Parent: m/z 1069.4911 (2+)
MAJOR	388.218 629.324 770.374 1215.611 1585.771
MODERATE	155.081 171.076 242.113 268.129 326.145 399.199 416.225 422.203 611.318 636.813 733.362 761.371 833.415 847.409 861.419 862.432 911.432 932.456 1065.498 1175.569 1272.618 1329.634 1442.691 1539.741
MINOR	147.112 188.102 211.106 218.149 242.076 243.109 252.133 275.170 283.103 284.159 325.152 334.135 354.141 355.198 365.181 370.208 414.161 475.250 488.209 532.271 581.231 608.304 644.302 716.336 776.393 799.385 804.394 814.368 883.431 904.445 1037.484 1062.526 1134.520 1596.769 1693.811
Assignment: GSDGQPGPP(ox)GPP(ox)GTAGFPGSP(ox)GAK, probability 0.90
Chemical formula: C91H136N26O34; Monoisotopic mass: 2136.9712 Da; Error: -1.7 ppm; Explained intensity: 61%; Backbone bonds with an ion: 19 of 23; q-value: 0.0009; Source protein: Collagen alpha-1(III) chain (COL3A1, P02461); Order not fixed by the main ion series: G1-G4, G13-T14
Fragment matches: 629.32 is y7, 770.37 is y17(2+), 388.22 is y4, 1272.62 is y14, 1442.69 is y16, 155.08 is int(PG), 422.20 is int(PGPP(ox)G), 171.08 is int(P(ox)G), 242.11 is int(PGS), 636.81 is y14(2+), 833.42 is y9, 1175.57 is y13, 1329.63 is y15, 847.41 is y19(2+), 1539.74 is y17, 611.32 is y7-H2O, 911.43 is y20(2+), 268.13 is int(GPP(ox)), 761.37 is y17-H2O(2+), 475.25 is y5, 325.15 is int(GPP(ox)G), 1693.81 is y19, 242.08 is b3-H2O, 532.27 is y6, 147.11 is y1, 1596.77 is y18, 252.13 is int(PGP), 776.39 is y8, 275.17 is y3, 218.15 is y2, 370.21 is y4-H2O, 904.45 is y10, 581.23 is b7-H2O, 211.11 is int(PP(ox)), 365.18 is int(PGPP(ox)), 1062.53 is y12

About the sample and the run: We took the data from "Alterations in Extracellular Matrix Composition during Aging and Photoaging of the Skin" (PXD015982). Species sampled: Homo sapiens. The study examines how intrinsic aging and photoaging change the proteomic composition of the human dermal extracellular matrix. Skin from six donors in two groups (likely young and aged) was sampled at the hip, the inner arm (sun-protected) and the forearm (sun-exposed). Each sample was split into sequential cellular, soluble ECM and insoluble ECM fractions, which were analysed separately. Recorded for this sample: material: skin, forearm (sun-exposed); extract: insoluble ECM fraction (CNBr digest). Proteolysis was carried out with trypsin. Instrument: LTQ Orbitrap Velos, HCD.